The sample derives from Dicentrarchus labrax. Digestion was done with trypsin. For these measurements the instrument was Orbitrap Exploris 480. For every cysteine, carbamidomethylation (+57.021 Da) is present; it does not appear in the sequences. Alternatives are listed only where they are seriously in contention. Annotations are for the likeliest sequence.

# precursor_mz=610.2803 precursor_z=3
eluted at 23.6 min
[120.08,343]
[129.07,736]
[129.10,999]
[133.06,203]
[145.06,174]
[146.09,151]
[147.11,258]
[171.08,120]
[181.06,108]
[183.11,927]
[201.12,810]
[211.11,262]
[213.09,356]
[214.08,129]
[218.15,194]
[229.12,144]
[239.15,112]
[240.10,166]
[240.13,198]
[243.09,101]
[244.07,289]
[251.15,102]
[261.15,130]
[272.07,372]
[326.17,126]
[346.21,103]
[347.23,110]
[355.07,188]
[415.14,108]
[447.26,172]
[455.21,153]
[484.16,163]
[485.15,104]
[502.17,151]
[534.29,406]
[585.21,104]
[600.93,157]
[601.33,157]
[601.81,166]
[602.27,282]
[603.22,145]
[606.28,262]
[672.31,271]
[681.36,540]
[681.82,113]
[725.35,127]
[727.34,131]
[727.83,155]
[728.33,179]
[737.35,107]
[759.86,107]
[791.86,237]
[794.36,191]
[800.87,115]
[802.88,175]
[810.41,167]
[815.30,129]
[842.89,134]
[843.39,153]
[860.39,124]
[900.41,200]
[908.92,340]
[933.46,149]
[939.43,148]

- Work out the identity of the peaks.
  m/z 120.08: Imm-F
m/z 129.10: y1-H2O
m/z 147.11: y1
m/z 201.12: a2
m/z 211.11: b2-H2O
m/z 218.15: y2
m/z 229.12: b2
m/z 346.21: y3
m/z 447.26: y4
m/z 534.29: y5
m/z 672.31: y11 2+
m/z 681.36: y6
m/z 725.35: b6-H2O
m/z 727.34: y12-H2O 2+
m/z 727.83: y12-NH3 2+
m/z 728.33: y12-NH3 2+ iso1
m/z 791.86: y13-H2O 2+
m/z 800.87: y13 2+
m/z 810.41: y7
m/z 939.43: y8

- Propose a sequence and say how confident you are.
  EVEQKEM(+15.99)EEFSTQAK (confidence 0.99)

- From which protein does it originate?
  Apolipoprotein M (A0A8C4EC96), residues 152 to 166.

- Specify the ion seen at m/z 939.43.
  That's y8 at m/z 939.43, in other words the last 8 residues (EEFSTQAK), charge 1+.